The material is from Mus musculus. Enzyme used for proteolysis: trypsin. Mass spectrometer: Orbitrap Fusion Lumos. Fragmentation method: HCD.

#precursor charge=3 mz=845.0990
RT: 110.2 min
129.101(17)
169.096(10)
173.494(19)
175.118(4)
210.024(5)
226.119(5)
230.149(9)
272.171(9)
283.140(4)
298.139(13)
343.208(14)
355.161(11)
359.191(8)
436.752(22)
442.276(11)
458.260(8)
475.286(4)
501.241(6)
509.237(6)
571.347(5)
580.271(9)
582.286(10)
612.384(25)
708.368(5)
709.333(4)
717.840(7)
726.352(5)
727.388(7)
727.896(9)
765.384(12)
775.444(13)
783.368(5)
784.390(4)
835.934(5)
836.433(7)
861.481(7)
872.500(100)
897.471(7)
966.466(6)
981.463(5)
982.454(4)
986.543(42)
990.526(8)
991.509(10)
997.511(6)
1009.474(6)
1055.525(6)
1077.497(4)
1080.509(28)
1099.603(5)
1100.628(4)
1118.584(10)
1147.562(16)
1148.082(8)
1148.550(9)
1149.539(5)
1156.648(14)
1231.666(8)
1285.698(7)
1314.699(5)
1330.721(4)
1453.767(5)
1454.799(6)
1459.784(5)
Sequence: GGSGNKPQGPEAPAEGLNPYGLVAPR
Confidence in the match: 99%
Lower-ranked matches: n/a
Modifications: none | Elemental formula: C110H173N33O36 | Error: +1.2 ppm | Bond coverage: 16 of 25 | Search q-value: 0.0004 | Specificity: one end was not made by the enzyme
Marked peaks: 175.118 y1; 272.171 y2; 343.208 y3; 442.276 y4; 612.384 y6; 775.444 y7; 872.500 y8; 436.752 y8++; 986.543 y9; 1156.648 y11; 1285.698 y12; 1453.767 y14; 727.388 y14++; 501.241 b6; 726.352 b8; 783.368 b9; 1009.474 b11; 1080.509 b12; 717.840 b16++; 709.333 b8-NH3; 355.161 b8-NH3++; 580.271 b13-H2O++; 981.463 b21-NH3++; 169.096 AP internal; 226.119 PQ internal; 283.140 PQG internal; 298.139 PEA internal; 509.237 PQGPE internal; 582.286 PAEGLN internal; 727.896 y14++ iso1